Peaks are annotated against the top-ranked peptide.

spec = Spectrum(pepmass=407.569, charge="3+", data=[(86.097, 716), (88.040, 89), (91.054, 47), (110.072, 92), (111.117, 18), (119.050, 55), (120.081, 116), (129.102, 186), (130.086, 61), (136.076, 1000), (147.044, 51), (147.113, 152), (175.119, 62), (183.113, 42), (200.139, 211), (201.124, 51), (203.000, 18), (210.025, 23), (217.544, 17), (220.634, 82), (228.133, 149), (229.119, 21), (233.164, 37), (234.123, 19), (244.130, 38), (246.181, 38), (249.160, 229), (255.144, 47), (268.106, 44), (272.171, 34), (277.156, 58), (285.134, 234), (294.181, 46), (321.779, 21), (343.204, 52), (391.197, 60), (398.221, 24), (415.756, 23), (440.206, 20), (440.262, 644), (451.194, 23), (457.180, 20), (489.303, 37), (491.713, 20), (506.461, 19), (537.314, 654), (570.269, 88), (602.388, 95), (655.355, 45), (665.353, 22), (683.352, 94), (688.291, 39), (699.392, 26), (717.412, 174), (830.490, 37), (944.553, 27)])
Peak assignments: imm(L/I) (86.097), imm(D) (88.040), y1-H2O (129.102), y1-NH3 (130.086), imm(Y) (136.076), y1 (147.113), internal LN-CO (200.139), internal LD-CO (201.124), internal LN (228.133), internal LD (229.119), internal DK (244.130), y2 (246.181), a2 (249.160), b2 (277.156), b3 (391.197), y7++ (415.756), y4 (489.303), y5 (602.388), y6 (717.412), y7 (830.490)
Likeliest peptide: YLNLDLDKVK
Estimated probability: 99%
Alternatives: none
Calculated mass: 1219.6812 Da
Bond coverage: 7 of 9
Protein match: Acetylxylan esterase (Fjoh_4084, A5FCH2)
Residues: 407-416
Order taken from the database: Y1-L2, D7-K8

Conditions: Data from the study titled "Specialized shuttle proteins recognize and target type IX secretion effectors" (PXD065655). The sample was obtained from Flavobacterium johnsoniae. Sample details: strain: CJ1827 (streptomycin-resistant derivative of ATCC 17061); material: cell lysate; medium: Casitone Yeast Extract (CYE); extract: anti-GFP co-immunoprecipitation after DSSO cross-linking. Protease used: trypsin. What were the spectra measured on? Q Exactive Plus. Peaks come from MaxQuant's processed lists, in which most multiply charged fragments are given as 1+.